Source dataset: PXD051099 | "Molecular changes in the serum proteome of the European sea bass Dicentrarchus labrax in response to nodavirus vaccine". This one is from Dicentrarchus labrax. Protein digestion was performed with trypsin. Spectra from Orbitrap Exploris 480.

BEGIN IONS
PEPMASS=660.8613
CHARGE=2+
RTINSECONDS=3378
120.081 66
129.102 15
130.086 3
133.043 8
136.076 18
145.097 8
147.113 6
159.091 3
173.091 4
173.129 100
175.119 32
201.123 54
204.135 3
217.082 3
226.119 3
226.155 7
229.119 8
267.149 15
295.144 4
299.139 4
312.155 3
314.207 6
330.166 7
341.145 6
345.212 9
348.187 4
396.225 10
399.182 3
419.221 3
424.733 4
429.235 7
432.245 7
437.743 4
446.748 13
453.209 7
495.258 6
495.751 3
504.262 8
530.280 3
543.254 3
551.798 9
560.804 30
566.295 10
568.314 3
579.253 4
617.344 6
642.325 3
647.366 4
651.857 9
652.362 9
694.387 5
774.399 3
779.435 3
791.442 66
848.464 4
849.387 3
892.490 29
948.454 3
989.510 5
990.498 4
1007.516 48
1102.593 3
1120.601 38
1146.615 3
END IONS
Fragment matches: 175.119 y1 +R | 453.209 y3 +YD | 566.295 y4 +I | 694.387 y5 +K | 791.442 y6 +P | 396.225 y6++ | 892.490 y7 +T | 446.748 y7++ | 1007.516 y8 +D | 504.262 y8++ | 1120.601 y9 +I | 560.804 y9++ | 617.344 y10++ +I | 201.123 b2 +SI | 314.207 b3 +I | 429.235 b4 +D | 530.280 b5 +T | 1146.615 b10 | 437.743 y7-H2O++ | 989.510 y8-H2O | 990.498 y8-NH3 | 495.258 y8-H2O++ | 495.751 y8-NH3++ | 1102.593 y9-H2O | 551.798 y9-H2O++ | 173.129 a2 | 651.857 prec-H2O++ | 217.082 int(DT) | 226.155 int(PK) | 229.119 int(ID) | 312.155 int(IDT-H2O) | 330.166 int(IDT) | 136.076 imm Y | 652.362 prec-H2O++ 13C
Sequences that fit:
  SIIDTPKIYDR [99%]
Chemical formula: C59H97N15O19 | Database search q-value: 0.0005 | Source protein: Alpha-2-macroglobulin (LOC127362165, A0A8P4G730) | Measured neutral mass: 1319.708 Da | Peptide ends: one end was not made by the enzyme